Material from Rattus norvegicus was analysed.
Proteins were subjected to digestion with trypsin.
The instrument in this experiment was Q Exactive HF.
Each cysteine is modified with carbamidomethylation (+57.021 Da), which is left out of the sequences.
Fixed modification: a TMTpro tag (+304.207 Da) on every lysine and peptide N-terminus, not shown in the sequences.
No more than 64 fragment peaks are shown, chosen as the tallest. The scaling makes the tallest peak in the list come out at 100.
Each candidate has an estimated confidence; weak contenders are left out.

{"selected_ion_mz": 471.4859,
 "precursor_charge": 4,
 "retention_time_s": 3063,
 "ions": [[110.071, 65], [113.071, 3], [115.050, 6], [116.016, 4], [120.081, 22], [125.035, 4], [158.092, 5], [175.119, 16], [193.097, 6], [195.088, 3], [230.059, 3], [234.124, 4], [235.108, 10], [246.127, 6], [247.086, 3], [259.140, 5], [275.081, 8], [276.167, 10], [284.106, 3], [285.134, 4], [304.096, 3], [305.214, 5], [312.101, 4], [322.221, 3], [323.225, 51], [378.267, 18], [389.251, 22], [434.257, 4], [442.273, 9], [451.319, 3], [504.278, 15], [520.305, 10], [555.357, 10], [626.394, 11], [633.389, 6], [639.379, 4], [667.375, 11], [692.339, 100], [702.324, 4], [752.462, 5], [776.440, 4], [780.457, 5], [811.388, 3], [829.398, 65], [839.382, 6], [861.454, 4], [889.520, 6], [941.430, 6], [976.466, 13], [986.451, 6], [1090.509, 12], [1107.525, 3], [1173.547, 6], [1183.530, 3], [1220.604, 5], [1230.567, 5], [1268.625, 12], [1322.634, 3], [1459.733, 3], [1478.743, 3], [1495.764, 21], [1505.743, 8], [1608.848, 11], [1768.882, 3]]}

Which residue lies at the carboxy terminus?
Arginine, i.e. R.

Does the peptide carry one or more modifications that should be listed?
No.

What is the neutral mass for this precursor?
1881.914 Da, where the mass equals 4 times (m/z − 1.00728).

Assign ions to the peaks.
- 175.119: y1 +R
- 276.167: y2 +T
- 389.251: y3 +L
- 504.278: y4 +D
- 692.339: y6 +GM
- 829.398: y7 +H
- 976.466: y8 +F
- 1090.509: y9 +N
- 158.092: y1-NH3
- 259.140: y2-NH3
- 811.388: y7-H2O
- 1173.547: y10-H2O
- 195.088: int. HG
- 285.134: int. FH
- 304.096: int. GMD
- 110.071: H immonium
- 120.081: F immonium
- 305.214: tag ion

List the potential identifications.
  NCLTNFHGMDLTR (very high, 99%)

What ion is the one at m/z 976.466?
The m/z 976.466 peak is y8, meaning the last 8 residues (FHGMDLTR), charge 1+.

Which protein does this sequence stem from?
Small ribosomal subunit protein eS1 (Rps3a, P49242), residues 95 to 107 (shared; other genes: 3).

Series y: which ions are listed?
y1, y2, y3, y4, y6, y7, y8 and y9.